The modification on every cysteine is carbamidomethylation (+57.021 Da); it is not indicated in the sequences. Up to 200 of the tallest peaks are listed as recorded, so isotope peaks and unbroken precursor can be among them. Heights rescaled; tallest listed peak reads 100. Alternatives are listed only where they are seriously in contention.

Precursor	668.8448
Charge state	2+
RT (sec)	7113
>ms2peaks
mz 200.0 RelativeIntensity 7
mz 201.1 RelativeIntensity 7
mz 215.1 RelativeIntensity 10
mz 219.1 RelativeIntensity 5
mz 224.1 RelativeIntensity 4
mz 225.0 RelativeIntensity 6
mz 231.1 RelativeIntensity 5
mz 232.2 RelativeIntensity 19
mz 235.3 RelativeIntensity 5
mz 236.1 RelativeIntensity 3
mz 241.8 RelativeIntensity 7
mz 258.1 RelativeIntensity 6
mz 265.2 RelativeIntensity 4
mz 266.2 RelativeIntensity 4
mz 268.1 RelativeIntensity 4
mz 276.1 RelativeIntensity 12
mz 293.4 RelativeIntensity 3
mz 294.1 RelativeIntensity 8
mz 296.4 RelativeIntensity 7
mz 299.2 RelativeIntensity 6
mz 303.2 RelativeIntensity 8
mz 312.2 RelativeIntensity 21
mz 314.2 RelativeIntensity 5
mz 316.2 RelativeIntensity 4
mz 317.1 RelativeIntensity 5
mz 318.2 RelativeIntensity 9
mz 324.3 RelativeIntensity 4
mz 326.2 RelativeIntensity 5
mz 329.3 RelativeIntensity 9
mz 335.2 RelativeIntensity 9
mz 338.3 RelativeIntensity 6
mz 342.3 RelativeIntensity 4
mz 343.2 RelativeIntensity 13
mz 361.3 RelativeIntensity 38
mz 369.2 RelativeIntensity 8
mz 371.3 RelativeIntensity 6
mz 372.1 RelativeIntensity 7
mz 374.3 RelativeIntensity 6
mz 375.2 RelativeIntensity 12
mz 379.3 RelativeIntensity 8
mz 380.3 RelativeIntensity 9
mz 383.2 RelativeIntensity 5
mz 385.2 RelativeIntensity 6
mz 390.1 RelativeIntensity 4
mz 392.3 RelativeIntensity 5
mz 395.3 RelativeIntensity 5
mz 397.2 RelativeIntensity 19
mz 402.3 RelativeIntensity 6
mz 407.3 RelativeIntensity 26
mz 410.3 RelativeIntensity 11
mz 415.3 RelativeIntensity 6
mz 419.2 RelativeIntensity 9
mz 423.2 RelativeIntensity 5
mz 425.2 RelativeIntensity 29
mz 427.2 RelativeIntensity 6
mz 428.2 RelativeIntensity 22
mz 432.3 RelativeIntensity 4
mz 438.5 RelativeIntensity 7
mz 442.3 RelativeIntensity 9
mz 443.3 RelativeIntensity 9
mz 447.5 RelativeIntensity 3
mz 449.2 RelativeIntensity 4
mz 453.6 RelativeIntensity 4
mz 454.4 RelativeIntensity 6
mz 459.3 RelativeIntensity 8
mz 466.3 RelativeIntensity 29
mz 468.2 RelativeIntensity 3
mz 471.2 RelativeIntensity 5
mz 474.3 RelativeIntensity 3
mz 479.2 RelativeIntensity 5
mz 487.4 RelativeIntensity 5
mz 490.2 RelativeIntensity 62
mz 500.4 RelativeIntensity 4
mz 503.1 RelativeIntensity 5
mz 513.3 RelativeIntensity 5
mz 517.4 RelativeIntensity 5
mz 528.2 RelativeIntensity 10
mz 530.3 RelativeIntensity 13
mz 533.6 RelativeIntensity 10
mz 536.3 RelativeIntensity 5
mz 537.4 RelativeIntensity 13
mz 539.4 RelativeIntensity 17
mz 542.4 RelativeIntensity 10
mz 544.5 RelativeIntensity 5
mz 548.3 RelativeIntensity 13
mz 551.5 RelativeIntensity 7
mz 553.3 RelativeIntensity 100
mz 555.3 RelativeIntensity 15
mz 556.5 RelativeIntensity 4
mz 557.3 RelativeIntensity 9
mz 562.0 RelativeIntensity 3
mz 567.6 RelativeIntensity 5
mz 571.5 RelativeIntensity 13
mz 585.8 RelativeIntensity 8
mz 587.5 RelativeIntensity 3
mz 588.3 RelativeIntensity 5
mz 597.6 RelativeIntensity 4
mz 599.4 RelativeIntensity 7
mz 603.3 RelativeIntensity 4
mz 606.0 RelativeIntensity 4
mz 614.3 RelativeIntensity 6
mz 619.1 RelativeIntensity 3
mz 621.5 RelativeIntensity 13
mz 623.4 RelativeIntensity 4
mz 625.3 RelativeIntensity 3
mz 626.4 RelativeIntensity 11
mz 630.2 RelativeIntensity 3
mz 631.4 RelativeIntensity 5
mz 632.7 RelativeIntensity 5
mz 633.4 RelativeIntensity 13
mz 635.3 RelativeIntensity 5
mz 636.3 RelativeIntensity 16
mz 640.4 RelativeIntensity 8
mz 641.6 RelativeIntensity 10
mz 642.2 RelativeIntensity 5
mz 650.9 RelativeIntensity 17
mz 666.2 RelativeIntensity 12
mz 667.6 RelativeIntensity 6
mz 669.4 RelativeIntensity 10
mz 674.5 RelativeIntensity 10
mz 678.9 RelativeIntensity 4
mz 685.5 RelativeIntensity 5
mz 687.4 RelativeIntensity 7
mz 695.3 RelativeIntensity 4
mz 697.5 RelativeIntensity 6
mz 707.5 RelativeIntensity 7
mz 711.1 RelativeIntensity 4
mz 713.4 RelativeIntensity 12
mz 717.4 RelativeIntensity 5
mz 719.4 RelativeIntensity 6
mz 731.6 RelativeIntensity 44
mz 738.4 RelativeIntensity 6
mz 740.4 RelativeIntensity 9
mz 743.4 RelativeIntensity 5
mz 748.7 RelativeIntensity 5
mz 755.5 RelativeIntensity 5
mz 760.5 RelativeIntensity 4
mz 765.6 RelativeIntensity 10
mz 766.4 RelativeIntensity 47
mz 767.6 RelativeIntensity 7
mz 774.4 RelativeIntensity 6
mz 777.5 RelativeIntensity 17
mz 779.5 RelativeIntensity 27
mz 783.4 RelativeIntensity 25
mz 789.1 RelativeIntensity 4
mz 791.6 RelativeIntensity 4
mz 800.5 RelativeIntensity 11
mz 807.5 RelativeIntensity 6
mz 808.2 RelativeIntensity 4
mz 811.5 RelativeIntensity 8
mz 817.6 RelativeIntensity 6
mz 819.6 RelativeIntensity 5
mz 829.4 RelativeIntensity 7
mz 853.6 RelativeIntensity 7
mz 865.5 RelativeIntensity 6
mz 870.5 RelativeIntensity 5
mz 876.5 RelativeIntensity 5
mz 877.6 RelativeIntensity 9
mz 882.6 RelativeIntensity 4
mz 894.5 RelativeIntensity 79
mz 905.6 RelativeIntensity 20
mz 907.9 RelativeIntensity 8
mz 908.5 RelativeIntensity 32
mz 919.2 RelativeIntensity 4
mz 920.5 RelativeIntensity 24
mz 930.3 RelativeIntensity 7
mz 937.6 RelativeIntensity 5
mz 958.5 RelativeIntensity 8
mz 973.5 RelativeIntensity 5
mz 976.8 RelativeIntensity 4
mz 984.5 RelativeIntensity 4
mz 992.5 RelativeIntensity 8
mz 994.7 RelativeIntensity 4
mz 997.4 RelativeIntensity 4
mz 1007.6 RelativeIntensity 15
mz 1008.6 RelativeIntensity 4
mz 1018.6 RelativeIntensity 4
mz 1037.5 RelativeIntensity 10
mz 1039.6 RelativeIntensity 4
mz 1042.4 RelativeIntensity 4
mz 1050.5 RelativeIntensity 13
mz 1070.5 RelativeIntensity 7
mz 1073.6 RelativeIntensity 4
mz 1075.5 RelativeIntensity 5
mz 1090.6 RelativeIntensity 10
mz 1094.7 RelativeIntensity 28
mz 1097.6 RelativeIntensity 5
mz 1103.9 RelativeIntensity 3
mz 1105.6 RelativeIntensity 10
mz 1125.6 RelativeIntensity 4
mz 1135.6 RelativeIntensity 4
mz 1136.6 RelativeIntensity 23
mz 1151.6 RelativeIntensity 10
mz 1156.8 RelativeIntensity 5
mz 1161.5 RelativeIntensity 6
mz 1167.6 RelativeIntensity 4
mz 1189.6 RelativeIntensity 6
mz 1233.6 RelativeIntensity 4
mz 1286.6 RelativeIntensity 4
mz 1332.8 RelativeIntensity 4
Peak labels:
| m/z | ion |
|---|---|
| 215.1 | y(2)-NH3 or a(2) |
| 232.2 | y(2) |
| 312.2 | b(3)-H2O |
| 361.3 | y(3) |
| 415.3 | a(4) |
| 425.2 | b(4)-H2O |
| 443.3 | b(4) |
| 490.2 | y(4) |
| 553.3 | b(5)-H2O |
| 571.5 | b(5) |
| 635.3 | y(5)-H2O |
| 636.3 | y(5)-NH3 |
| 766.4 | y(6) |
| 876.5 | y(7)-H2O |
| 894.5 | y(7) |
| 958.5 | b(8)-H2O |
| 1007.6 | y(8) |
| 1008.6 | y(8) isotope |
| 1094.7 | y(9) |
| 1105.6 | b(9) |
Sequence: ELSIQIYEEGR, probability 0.99
Molecular formula: C58H93N15O21; Monoisotopic mass: 1335.6670 Da; Error: +6.0 ppm; Explained intensity: 27%; Bonds covered: 7 of 10; Measured neutral mass: 1335.675 Da

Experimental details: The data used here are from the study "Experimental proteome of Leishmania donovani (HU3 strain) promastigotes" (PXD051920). Organism: Leishmania donovani. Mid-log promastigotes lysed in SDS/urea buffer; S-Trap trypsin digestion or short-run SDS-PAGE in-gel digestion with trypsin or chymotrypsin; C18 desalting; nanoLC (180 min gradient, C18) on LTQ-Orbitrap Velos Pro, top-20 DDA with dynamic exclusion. The peptides come from proteins digested with trypsin. MS/MS acquired on LTQ Orbitrap Velos. Fragments were measured at unit resolution, so match them within 0.5 m/z.